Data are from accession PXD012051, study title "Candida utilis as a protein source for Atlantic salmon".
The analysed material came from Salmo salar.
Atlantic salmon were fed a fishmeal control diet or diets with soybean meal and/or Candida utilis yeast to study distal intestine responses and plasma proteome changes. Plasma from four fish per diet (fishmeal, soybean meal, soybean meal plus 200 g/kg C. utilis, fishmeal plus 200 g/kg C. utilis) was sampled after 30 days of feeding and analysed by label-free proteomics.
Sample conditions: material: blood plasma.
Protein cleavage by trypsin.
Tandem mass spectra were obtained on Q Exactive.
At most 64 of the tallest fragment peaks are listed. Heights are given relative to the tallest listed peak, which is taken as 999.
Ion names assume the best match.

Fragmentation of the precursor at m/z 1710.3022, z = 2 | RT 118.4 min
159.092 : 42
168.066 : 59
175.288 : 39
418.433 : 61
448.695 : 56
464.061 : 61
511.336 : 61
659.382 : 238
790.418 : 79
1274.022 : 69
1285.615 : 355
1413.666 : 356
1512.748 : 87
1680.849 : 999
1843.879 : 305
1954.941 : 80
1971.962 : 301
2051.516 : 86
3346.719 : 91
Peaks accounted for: 659.382 = y6 | 790.418 = y7 +M | 1285.615 = y12 | 1413.666 = y13 +Q | 1512.748 = y14 +V | 1680.849 = y16 +PA | 1843.879 = y17 +Y | 1971.962 = y18 +Q | 1954.941 = y18-17 | 159.092 = imm W
Rank 1: WNEQGGNSLTDFVQYPAVQTSGSYMGVSQLR [probable, 90%]
Formula: C149H223N41O50S; Intensity explained: 83%; Residues the ladder does not order: W1-V13, P16-A17, T20-Y24, G26-R31